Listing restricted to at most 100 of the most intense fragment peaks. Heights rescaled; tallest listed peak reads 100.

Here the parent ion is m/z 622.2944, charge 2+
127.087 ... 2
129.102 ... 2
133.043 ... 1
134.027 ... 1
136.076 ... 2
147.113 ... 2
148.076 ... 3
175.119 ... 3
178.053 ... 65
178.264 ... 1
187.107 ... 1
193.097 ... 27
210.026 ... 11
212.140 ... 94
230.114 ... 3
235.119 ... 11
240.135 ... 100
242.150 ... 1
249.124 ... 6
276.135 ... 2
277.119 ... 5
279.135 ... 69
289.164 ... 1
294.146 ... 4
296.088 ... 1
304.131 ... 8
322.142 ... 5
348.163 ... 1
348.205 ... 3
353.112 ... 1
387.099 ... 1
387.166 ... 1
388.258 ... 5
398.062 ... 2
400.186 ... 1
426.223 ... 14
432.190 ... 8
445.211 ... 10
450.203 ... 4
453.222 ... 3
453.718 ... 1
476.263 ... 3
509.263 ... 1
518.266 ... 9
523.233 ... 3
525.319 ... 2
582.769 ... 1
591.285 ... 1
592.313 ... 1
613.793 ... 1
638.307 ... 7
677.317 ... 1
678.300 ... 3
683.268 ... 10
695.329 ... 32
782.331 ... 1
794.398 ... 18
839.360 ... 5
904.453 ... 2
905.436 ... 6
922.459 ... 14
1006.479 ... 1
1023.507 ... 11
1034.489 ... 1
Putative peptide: [Carbamidomethyl]-YTQVGPDHNR
Confidence in the match: 85%
Mods: carbamidomethylation on the N-terminus
Chemical formula: C52H78N18O18
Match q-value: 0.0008
Source protein: ATP-dependent RNA helicase A (Dhx9, O70133)
Protein's organism: Mus musculus
Neutral mass: 1242.574 Da
Assigned peaks:
136.076 → immonium Y
175.119 → y1
193.097 → a1
289.164 → y2
294.146 → a2
304.131 → b2-H2O
322.142 → b2
426.223 → y3
432.190 → b3-H2O
450.203 → b3
453.222 → y8-NH3^2
613.793 → prec-NH3^2
638.307 → y5
677.317 → y6-H2O
678.300 → y6-NH3
695.329 → y6
794.398 → y7
904.453 → y8-H2O
905.436 → y8-NH3
922.459 → y8
1006.479 → y9-NH3
1023.507 → y9

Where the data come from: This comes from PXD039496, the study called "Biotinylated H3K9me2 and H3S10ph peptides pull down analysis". The sample was sourced from Mus musculus. Peptides were generated by digestion with trypsin. Acquisition instrument: Orbitrap Fusion Lumos. The software merged each recognised isotope cluster into one peak at charge 1.